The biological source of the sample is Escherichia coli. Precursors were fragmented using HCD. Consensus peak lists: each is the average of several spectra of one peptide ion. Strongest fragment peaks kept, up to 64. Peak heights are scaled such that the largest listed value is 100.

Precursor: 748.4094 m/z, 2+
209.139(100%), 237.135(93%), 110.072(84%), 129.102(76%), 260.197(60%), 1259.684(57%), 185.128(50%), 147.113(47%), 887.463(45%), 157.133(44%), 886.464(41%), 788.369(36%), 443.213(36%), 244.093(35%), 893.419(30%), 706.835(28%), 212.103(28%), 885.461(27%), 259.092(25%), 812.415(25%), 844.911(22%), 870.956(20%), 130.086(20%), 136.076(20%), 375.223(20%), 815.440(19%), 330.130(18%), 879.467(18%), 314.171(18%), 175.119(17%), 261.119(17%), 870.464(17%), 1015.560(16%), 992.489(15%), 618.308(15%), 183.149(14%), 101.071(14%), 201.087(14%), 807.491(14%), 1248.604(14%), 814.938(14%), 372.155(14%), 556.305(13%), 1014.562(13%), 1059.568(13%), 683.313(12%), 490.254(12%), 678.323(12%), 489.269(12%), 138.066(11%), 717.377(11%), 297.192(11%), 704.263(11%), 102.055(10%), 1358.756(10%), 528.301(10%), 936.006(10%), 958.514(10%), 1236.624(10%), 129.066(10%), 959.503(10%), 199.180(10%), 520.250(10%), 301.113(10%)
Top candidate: HVSLTLQVENDLK
Match confidence: confident
PTMs: none
Chemical formula: C65H110N18O22
Protein match: HTH-type transcriptional regulator McbR (mcbR, P76114)
Location: 9-21
Peak annotations: 101.071 -> Imm-Q; 102.055 -> Imm-E; 110.072 -> Imm-H; 129.102 -> y1-H2O; 130.086 -> y1-NH3; 147.113 -> y1; 209.139 -> a2; 237.135 -> b2; 260.197 -> y2; 375.223 -> y3; 489.269 -> y4; 618.308 -> y5; 717.377 -> y6; 958.514 -> y8; 959.503 -> y8+i; 1059.568 -> y9; 1236.624 -> b11; 1259.684 -> y11; 1358.756 -> y12